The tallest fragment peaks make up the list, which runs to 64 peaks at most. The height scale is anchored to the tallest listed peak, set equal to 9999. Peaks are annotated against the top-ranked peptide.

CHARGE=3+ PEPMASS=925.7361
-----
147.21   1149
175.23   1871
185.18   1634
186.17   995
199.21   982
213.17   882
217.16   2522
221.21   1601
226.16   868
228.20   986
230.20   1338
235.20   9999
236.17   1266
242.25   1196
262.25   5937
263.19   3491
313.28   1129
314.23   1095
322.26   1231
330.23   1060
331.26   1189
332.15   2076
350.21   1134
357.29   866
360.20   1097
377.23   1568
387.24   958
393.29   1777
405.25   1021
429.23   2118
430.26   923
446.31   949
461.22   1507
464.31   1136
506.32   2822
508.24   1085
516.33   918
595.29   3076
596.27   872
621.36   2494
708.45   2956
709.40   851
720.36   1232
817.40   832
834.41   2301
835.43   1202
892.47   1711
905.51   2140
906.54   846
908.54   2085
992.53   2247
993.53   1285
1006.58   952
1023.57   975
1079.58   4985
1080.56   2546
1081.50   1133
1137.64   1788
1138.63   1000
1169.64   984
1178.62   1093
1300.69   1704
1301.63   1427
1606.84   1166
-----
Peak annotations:
y1: 175.23
y2: 262.25
y3: 377.23
y4: 506.32
y5: 621.36
y6: 720.36
y7: 834.41
y8: 905.51
y9: 992.53
y10: 1079.58
y11: 1178.62
y15: 1606.84
b3: 350.21
b10: 1169.64
b16^2: 892.47
y3-NH3: 360.20
y7-NH3: 817.40
b3-H2O: 332.15
b4-H2O: 461.22
b9-H2O: 1023.57
a2: 235.20
a3: 322.26
y7 M+1: 835.43
y8 M+1: 906.54
y9 M+1: 993.53
y10 M+1: 1080.56
Best candidate: DFSELNPHTQPDTDVSSANVDEDSR (confidence 0.99)
Mods: none
Mass error: -1.4 ppm
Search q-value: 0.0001
Observed mass: 2774.186 Da
Order taken from the database: D1-S3, E4-Q10, P11-D14

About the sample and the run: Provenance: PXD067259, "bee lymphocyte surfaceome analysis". Taxon: Apis mellifera. Peptides were produced with trypsin as the protease. Instrument: Orbitrap Exploris 240; fragmentation: HCD. Expect fragment mass errors of up to 0.5 m/z.